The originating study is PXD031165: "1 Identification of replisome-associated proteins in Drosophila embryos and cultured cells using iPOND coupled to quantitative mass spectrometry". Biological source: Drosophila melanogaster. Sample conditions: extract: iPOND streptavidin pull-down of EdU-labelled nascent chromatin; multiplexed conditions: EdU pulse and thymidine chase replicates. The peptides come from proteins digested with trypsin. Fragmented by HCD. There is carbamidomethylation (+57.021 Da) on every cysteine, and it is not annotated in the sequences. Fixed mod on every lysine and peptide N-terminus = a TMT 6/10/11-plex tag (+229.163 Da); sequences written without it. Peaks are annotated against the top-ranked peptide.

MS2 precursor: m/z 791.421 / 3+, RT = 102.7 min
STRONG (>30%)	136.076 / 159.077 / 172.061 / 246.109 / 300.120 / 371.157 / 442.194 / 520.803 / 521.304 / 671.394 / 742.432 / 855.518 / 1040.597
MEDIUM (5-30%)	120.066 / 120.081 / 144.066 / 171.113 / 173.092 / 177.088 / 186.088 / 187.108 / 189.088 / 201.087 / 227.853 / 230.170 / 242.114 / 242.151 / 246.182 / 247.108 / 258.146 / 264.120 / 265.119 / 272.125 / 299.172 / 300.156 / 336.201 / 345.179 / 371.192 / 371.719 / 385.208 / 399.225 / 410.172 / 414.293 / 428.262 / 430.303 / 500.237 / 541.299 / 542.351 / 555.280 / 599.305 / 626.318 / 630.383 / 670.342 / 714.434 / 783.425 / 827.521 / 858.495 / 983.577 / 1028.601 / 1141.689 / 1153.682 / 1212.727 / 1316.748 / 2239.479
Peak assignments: 120.066 = y(1); 136.076 = imm Y; 159.077 = y(2)-H2O; 177.088 = y(2); 230.170 = whole tag; 246.109 = y(3)-H2O; 258.146 = TGV internal; 264.120 = y(3); 299.172 = LQG internal; 345.179 = y(4)-H2O; 371.192 = LQE internal; 414.293 = b(2); 542.351 = b(3); 671.394 = b(4); 714.434 = a(5); 742.432 = b(5); 827.521 = a(6); 855.518 = b(6); 983.577 = b(7); 1040.597 = b(8); 1153.682 = b(9); 1316.748 = b(10)
Candidate: ALQEALQGLYYTATTGVVSGT (99%)
Chemical formula: C103[13C]4H171N24[15N]O35 | Intensity explained: 43% | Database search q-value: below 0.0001 | Protein match: CDK-activating kinase assembly factor MAT1 (Mat1, Q8SX08) | Residues: 300-320 | Species: Drosophila melanogaster | Observed mass: 2371.241 Da | Stretches of unproven order: A1-L2, Y11-V18